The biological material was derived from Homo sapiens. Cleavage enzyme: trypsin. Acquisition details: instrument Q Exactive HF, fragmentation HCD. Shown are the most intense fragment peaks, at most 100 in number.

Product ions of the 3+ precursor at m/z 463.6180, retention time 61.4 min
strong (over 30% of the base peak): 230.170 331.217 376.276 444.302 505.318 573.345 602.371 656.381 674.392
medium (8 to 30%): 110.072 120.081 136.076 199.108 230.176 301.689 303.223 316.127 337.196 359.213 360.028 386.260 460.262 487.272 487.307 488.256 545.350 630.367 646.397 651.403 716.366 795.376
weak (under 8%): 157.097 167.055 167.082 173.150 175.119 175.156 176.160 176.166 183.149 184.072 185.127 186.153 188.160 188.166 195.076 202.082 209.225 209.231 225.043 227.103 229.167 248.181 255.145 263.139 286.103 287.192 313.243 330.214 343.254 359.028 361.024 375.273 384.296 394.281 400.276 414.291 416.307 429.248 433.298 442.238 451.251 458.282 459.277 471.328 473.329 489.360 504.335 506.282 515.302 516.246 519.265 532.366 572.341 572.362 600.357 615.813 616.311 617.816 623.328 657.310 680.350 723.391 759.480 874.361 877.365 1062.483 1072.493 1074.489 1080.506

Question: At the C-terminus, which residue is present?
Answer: K, that is, lysine.

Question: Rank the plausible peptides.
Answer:
1) [+229.1629]-TLETLPEK[+229.1629]	99%

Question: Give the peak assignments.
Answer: y1 (376.28) | y2 (505.32) | y3 (602.37) | y3++ (301.69) | b1 (331.22) | b2 (444.30) | b3 (573.35) | b4 (674.39) | y2-H2O (487.31) | b4-H2O (656.38) | a1 (303.22) | a2 (416.31) | a3 (545.35) | a4 (646.40) | internal PE-CO (199.11) | internal PE (227.10) | cleaved tag (230.17)

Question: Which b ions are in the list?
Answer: b1, b2, b3 and b4.